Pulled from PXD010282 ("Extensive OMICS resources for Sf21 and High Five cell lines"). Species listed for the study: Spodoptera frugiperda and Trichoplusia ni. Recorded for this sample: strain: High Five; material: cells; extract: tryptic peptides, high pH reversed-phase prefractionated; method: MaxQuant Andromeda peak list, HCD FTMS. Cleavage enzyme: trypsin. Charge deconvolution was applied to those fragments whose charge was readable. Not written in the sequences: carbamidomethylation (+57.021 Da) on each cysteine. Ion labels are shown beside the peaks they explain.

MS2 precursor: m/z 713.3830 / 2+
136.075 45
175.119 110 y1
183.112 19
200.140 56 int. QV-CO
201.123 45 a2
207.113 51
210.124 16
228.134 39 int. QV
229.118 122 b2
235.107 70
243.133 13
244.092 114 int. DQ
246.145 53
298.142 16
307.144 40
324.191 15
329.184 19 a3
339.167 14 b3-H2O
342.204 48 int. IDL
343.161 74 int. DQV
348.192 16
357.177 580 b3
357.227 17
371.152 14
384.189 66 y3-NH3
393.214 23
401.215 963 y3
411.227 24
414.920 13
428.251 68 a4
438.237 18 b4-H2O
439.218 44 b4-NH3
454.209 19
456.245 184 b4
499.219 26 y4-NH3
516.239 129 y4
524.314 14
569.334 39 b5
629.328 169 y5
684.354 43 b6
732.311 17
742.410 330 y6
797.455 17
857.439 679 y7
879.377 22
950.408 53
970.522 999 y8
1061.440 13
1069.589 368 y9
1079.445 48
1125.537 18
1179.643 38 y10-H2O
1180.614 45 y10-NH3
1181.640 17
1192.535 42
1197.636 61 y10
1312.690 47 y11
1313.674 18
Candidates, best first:
#1 LDQVIDLIDPER	99%
Modifications: none
Source protein: Alanine--tRNA ligase (LOC113504918, A0A7E5WRG9)
Position in protein: 788-799
Species: Trichoplusia ni
Precursor neutral mass: 1424.751 Da
Residues the ladder does not order: P10-E11